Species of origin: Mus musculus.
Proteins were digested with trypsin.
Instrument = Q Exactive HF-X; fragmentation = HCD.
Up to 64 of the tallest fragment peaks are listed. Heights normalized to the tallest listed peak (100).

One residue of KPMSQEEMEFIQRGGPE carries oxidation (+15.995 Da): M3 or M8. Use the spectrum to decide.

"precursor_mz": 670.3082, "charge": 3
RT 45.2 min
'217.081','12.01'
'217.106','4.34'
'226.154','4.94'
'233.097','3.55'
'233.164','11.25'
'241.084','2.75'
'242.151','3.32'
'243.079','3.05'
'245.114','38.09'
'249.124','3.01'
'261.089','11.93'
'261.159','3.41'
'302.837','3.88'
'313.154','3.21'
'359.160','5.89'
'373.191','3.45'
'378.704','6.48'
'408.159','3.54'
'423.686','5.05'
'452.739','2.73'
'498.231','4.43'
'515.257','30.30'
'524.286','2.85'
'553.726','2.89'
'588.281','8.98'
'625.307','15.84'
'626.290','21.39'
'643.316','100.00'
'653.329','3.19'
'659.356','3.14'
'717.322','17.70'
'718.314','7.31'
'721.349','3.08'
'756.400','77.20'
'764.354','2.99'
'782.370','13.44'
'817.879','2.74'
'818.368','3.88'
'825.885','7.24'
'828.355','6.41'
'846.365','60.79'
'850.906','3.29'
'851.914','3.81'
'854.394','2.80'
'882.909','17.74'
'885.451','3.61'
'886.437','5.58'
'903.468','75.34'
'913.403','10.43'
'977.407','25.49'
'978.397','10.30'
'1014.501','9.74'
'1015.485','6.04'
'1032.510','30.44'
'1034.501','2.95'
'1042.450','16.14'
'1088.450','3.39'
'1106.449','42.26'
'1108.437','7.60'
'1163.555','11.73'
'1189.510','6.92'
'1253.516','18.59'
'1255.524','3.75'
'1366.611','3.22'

The modification must be on M3, not on M8, to fit b6 at 717.322, b7 at 846.365 and y10 at 1163.555. The peptide is KPM[Oxidation]SQEEMEFIQRGGPE, with the modification on M3.

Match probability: 99%
Annotated peaks: 245.114 is y2 +PE, 359.160 is y4 +GG, 515.257 is y5 +R, 643.316 is y6 +Q, 756.400 is y7 +I, 378.704 is y7²⁺, 903.468 is y8 +F, 1032.510 is y9 +E, 1163.555 is y10 +M, 226.154 is b2 +KP, 373.191 is b3 +M[Oxidation], 588.281 is b5 +SQ, 717.322 is b6 +E, 846.365 is b7 +E, 423.686 is b7²⁺, 977.407 is b8 +M, 1106.449 is b9 +E, 553.726 is b9²⁺, 1253.516 is b10 +F, 1366.611 is b11 +I, 825.885 is b13²⁺ +QR, 854.394 is b14²⁺ +G, 882.909 is b15²⁺ +G, 498.231 is y5-NH3, 249.124 is y5-H2O²⁺, 625.307 is y6-H2O, 626.290 is y6-NH3, 313.154 is y6-H2O²⁺, 885.451 is y8-H2O, 886.437 is y8-NH3, 1014.501 is y9-H2O, 1015.485 is y9-NH3, 524.286 is b5-CH4SO, 653.329 is b6-CH4SO, 782.370 is b7-CH4SO, 828.355 is b7-H2O, 913.403 is b8-CH4SO, 1042.450 is b9-CH4SO, 1088.450 is b9-H2O, 818.368 is a7, 233.097 is internal-EM-CO, 233.164 is internal-FI-CO, 242.151 is internal-IQ, 243.079 is internal-EM-H2O, 261.089 is internal-EM, 261.159 is internal-FI, 408.159 is internal-MEF